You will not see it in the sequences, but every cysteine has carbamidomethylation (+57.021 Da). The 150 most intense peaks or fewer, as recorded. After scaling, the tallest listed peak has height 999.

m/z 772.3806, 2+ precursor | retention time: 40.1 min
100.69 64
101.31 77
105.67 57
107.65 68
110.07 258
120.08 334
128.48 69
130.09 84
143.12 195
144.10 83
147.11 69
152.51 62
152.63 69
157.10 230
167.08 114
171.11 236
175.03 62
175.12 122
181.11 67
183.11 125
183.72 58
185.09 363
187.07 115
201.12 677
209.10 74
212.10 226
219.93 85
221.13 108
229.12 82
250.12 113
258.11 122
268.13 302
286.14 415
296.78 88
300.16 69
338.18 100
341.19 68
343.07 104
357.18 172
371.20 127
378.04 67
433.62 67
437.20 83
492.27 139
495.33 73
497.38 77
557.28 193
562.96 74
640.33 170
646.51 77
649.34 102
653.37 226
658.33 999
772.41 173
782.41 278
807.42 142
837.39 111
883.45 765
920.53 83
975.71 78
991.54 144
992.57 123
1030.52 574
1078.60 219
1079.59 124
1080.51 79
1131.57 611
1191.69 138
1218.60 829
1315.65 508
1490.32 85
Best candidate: DLPSTFTETTLYR
Match confidence: very high
Mods: none | Share of listed intensity explained: 57% | Backbone bonds with an ion: 8 of 12 | Protein: Thyroglobulin (TG, P01266) | Protein's organism: Homo sapiens | Stretches of unproven order: D1-L2, E8-L11
Identified fragments:
y11++ 658.33
y10+ 1218.60
y7+ 883.45
a2+ 201.12
y9+ 1131.57
y8+ 1030.52
y11+ 1315.65
int. PST 286.14
int. PS 185.09
F immonium 120.08
int. PST-H2O 268.13
y6+ 782.41
int. PS-CO 157.10
y9-H2O++ 557.28
y1+ 175.12
int. PS-H2O 167.08
y2+ 338.18
int. STFT 437.20
b2+ 229.12

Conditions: Source organism: Homo sapiens. Which fragmentation method? HCD.